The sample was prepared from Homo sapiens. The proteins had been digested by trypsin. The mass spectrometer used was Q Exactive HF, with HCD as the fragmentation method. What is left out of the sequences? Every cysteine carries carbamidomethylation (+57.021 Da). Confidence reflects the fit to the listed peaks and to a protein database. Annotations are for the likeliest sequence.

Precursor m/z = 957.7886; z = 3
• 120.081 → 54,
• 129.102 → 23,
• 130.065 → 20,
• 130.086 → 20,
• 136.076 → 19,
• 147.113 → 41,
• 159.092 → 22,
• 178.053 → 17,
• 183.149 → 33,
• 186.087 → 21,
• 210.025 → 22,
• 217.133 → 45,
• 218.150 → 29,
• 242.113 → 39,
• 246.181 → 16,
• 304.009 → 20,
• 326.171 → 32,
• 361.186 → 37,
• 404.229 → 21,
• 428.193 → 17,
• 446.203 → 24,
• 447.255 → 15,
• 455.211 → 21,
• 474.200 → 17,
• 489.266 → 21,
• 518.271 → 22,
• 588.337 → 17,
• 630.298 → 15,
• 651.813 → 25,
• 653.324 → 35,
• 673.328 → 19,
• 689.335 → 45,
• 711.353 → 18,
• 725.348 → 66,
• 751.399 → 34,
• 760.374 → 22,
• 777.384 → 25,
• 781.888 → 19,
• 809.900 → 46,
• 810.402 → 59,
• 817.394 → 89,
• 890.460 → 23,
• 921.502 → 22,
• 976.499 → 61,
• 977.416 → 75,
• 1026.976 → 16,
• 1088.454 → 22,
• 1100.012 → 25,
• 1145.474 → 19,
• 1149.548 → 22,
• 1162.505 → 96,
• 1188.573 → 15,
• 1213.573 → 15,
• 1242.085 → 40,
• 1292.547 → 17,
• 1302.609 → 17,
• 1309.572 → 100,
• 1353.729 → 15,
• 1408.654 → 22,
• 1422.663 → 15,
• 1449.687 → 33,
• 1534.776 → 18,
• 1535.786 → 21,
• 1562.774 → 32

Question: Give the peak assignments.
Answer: y1+ +K = 147.113; y2+ +A = 218.150; y3+ +W = 404.229; y4+ +N = 518.271; y6+ +GN = 689.335; y7+ +A = 760.374; y8+ +G = 817.394; y9+ +C = 977.416; y11+ +GQ = 1162.505; y12+ +F = 1309.572; y13+ +I = 1422.663; y19++ = 1100.012; y20++ +V = 1149.548; y21++ +Q = 1213.573; y22++ +G = 1242.085; b3+ +SGP = 242.113; b5+ +FG = 446.203; b7+ +QV = 673.328; b9+ +FR = 976.499; b11+ +PD = 1188.573; b12+ +N = 1302.609; b12++ = 651.813; b13+ +F = 1449.687; b13++ = 725.348; b14+ +I = 1562.774; b14++ = 781.888; y1-H2O+ = 129.102; y1-NH3+ = 130.086; y10-NH3+ = 1088.454; y11-NH3+ = 1145.474; y12-NH3+ = 1292.547; b5-H2O+ = 428.193; a14+ = 1534.776; int. GQ = 186.087; int. PDNF = 474.200; imm F = 120.081; imm W = 159.092; a14+ isotope = 1535.786

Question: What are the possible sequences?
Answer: SGPFGQVFRPDNFIFGQCGAGNNWAK
Certainty: 0.99

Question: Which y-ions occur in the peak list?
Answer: y1, y2, y3, y4, y6, y7, y8, y9, y11, y12, y13, y19, y20, y21 and y22.